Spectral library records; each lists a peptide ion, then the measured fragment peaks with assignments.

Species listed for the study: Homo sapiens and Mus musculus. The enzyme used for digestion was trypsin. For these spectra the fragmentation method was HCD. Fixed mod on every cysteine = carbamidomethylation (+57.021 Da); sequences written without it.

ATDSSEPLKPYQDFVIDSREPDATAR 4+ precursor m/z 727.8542
110.060 4.96
120.081 15.66 <Imm-F>
127.087 6.60
129.102 43.18
136.075 18.08 <Imm-Y>
145.097 31.41 <a2>
147.113 8.35
155.081 12.53 <b2-18>
173.092 24.95 <b2>
175.119 8.08 <y1>
183.148 10.77 <PL-28 internal>
203.066 4.89 <DS internal>
211.144 11.09 <PL internal>
215.140 5.11
217.080 9.38 <TD internal>
234.123 13.30
242.186 5.28 <LK internal>
244.165 16.12
262.118 13.14
270.109 14.21 <b3-18>
288.118 5.60 <b3>
339.239 17.76 <PLK internal>
375.204 4.81
418.240 15.61 <y4>
501.751 41.85 <y9^2+>
559.265 7.89 <y10^2+>
585.255 5.22
615.807 14.23 <y11^2+>
628.355 11.75
630.321 5.76 <y6>
660.645 6.58 <y17^3+>
660.987 5.39
665.342 15.33 <y12^2+>
685.328 6.13
703.355 13.50 <y18^3+>
710.408 5.85
713.319 24.42
718.859 4.63
738.872 17.08 <y13^2+>
773.397 34.75 <y20^3+>
796.390 17.95 <y14^2+>
810.402 12.09
816.412 6.50 <y21^3+>
845.435 11.64
845.754 18.97
860.416 7.83 <y15^2+>
874.435 27.71 <y23^3+>
899.457 5.49
907.434 7.36
912.781 45.99 <y24^3+>
941.942 5.83 <y16^2+>
946.452 6.21 <y25^3+>
964.523 16.56
981.976 4.97 <y17-17^2+>
982.461 5.60
990.475 100.00 <y17^2+>
1012.537 5.59
1054.527 10.22 <y18^2+>
1079.543 12.25
1111.562 5.64
1159.605 12.43 <y20^2+>
1160.086 14.48
1192.626 6.93
1255.701 5.02
Estimated confidence: near certain, 99%

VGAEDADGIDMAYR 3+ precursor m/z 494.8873
110.071 12.01
120.081 25.96
129.102 34.89 <a2>
130.086 15.58
136.075 11.87 <Imm-Y>
141.102 5.65
143.118 7.41
147.113 31.13
157.133 8.02
159.091 7.22
173.128 22.34
175.119 16.96 <y1>
183.113 13.22
185.128 6.79
187.108 12.83
189.087 5.56
199.180 7.24
201.123 67.67
213.088 10.43
215.139 6.85
217.081 6.03
218.151 6.96
219.080 8.23
229.118 29.01
234.145 12.22
240.135 6.75
257.161 7.52
258.110 5.99
258.145 14.49
275.171 9.31
276.174 12.05
312.156 6.87
338.183 10.02 <y2>
348.173 7.14
409.220 21.59 <y3>
418.578 36.33
432.283 6.73
472.204 5.48 <b5>
477.243 17.80
486.255 8.11
510.796 5.80
531.350 7.40
540.256 23.44 <y4>
578.837 47.00
618.851 7.12
627.364 100.00
644.398 8.31
655.286 62.26 <y5>
660.429 5.70
694.361 7.35
715.289 6.00 <b8>
759.411 13.96
787.456 15.50
789.468 9.13
793.421 6.48
856.469 6.04
860.503 6.72
874.493 20.66
875.470 10.50
876.482 16.66
887.473 7.90
892.519 12.76
1020.579 8.99
1156.678 5.82
Estimated confidence: near certain, 99%

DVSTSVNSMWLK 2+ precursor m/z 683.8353
110.071 9.28
120.081 33.67
127.085 4.53
129.102 21.69 <y1-18>
130.086 11.36 <y1-17>
136.075 30.98
147.113 25.29 <y1>
159.091 5.84 <Imm-W>
161.091 6.20 <ST-28 internal>
169.096 7.15
171.076 7.12 <ST-18 internal>
171.112 4.75
173.128 47.73
175.119 15.31
185.164 7.18
187.108 100.00 <a2>
187.140 4.48
189.086 6.14 <ST internal>
201.123 15.05
207.112 13.31
215.102 32.13 <b2>
234.122 8.03
258.107 6.35
260.195 6.97 <y2>
262.116 5.27
272.171 6.52
284.124 8.39 <b3-18>
302.131 6.29 <b3>
385.234 6.95
400.251 6.30
434.220 6.00
441.778 7.54
446.279 10.55 <y3>
505.257 7.35
573.322 4.83
655.418 5.42
664.346 9.07 <y5>
686.404 6.49
689.386 15.75
769.445 6.13
778.390 28.98 <y6>
779.381 4.49
788.453 13.38
815.463 9.42
817.417 6.30
863.434 8.54
877.461 20.23 <y7>
886.487 4.79
890.424 4.73
935.496 6.37
937.474 4.77
943.517 10.42
944.504 6.01
964.490 32.03 <y8>
965.473 5.55
1030.555 21.58
1031.532 7.10
1047.506 4.62
1065.542 23.19 <y9>
1066.520 4.51
1116.524 6.62
1152.570 45.75 <y10>
1164.595 15.23
1166.551 11.36
Estimated confidence: near certain, 99%